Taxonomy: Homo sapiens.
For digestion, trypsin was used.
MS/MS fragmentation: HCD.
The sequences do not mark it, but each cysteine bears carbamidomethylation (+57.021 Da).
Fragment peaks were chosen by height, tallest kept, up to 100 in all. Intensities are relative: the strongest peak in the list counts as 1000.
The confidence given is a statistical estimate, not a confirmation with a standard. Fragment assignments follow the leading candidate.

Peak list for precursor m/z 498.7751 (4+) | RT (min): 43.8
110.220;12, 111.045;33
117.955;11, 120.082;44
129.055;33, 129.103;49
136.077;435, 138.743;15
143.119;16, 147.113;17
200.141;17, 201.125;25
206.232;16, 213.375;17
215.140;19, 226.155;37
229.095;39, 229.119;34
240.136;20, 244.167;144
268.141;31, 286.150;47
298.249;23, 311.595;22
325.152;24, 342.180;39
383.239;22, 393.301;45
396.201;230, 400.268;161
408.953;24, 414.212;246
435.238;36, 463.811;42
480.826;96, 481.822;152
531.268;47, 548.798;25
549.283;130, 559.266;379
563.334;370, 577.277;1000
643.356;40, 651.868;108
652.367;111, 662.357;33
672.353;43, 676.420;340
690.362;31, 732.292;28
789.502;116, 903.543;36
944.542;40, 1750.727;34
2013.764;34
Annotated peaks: [(147.113, "y1 +K"), (244.167, "y2 +P"), (400.268, "y3 +R"), (563.334, "y4 +Y"), (676.420, "y5 +I"), (789.502, "y6 +L"), (903.543, "y7 +N"), (651.868, "y11 2+"), (286.150, "b2 +ER"), (414.212, "b3 +Q"), (577.277, "b4 +Y"), (690.362, "b5 +I"), (129.103, "y1-H2O"), (226.155, "y2-H2O"), (383.239, "y3-NH3"), (643.356, "y11-NH3 2+"), (268.141, "b2-H2O"), (396.201, "b3-H2O"), (559.266, "b4-H2O"), (672.353, "b5-H2O"), (549.283, "a4"), (201.125, "internal-ID-CO"), (229.095, "internal-NN"), (229.119, "internal-ID"), (342.180, "internal-LNN"), (136.077, "Imm-Y"), (652.367, "y11 2+ iso1")]
First choice: ERQYIDGLNNLIYRPK (prob. 99%)
Monoisotopic mass: 1991.0589 Da; From protein: Beta-1,4-galactosyltransferase 6 (B4GALT6, Q9UBX8); Location: 343-358; Order taken from the database: E1-R2, D6-N9